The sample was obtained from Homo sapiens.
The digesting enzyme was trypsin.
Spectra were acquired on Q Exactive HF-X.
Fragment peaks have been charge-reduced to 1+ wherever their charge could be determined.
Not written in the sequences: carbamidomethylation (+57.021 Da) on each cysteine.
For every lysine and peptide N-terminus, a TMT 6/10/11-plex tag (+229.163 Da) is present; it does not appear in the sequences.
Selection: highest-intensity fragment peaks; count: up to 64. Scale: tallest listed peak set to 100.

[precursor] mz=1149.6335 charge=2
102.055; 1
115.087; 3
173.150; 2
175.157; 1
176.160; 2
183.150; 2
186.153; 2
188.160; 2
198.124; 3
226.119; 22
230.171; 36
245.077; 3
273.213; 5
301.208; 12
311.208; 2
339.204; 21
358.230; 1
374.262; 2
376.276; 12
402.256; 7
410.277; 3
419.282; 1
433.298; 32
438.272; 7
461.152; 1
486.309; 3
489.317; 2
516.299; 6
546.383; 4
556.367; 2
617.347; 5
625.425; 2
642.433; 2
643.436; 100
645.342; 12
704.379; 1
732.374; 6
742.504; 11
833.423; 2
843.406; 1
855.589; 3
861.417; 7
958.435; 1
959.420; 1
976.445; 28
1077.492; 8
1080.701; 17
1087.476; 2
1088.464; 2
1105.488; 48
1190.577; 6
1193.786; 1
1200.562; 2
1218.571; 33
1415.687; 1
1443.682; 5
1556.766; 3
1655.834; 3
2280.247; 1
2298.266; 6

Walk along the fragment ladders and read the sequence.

The precursor, m/z 1149.6335 with charge state 2+, has neutral mass 2297.252 Da.

y-ion ladder, read starting at the C-terminus, from H2O plus a proton (19.018):
y1 376.276: +357.258 = K(+229.16)
y2 433.298: +57.022 = G
y3 546.383: +113.085 = L/I
y4 643.436: +97.053 = P
y5 742.504: +99.068 = V
y6 855.589: +113.085 = L/I
y8 1080.701: +225.112 = a gap, perhaps P + Q
y9 1193.786: +113.085 = L/I
From the last y ion up to MH+: 1104.47 = a gap that this step does not resolve

Stepping through the b ions from the N-terminus, beginning from a proton (1.007):
b1 301.208: +300.201 = A with the terminal +229.16
b2 402.256: +101.048 = T
b3 516.299: +114.043 = N
b4 645.342: +129.043 = E
b5 732.374: +87.032 = S
b6 861.417: +129.043 = E
b7 976.445: +115.028 = D
b8 1105.488: +129.043 = E
b9 1218.571: +113.083 = L/I
b11 1443.682: +225.111 = a gap, perhaps P + Q
b12 1556.766: +113.084 = L/I
b13 1655.834: +99.068 = V

That gives ATNESEDEL(225.111 Da)LVPLGK; these steps do not settle the rest. Each L may be isoleucine.

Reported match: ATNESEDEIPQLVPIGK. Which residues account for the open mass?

225.111 Da is PQ, whose residues add up to 225.111.
The whole peptide comes to 2297.252 Da, against 2297.252 measured.

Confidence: almost certain, 99%
Assignments: 643.436 is y4, 1105.488 is b8, 230.171 is intact tag, 1218.571 is b9, 433.298 is y2, 976.445 is b7, 226.119 is int. PQ, 339.204 is int. IPQ, 1080.701 is y8, 301.208 is b1, 376.276 is y1, 645.342 is b4, 742.504 is y5, 1077.492 is a8, 438.272 is int. PQLV, 861.417 is b6, 402.256 is b2, 1190.577 is a9, 516.299 is b3, 2298.266 is prec, 732.374 is b5, 273.213 is a1, 617.347 is a4, 1443.682 is b11, 546.383 is y3, 855.589 is y6, 1556.766 is b12, 245.077 is int. ED, 198.124 is int. PQ-CO, 1655.834 is b13, 833.423 is a6, 1200.562 is b9-H2O, 625.425 is y4-H2O, 374.262 is a2, 1087.476 is b8-H2O, 1088.464 is b8-NH3, 843.406 is b6-H2O, 704.379 is a5, 958.435 is b7-H2O, 102.055 is E immonium, 959.420 is b7-NH3, 1415.687 is a11, 461.152 is int. ESED, 1193.786 is y9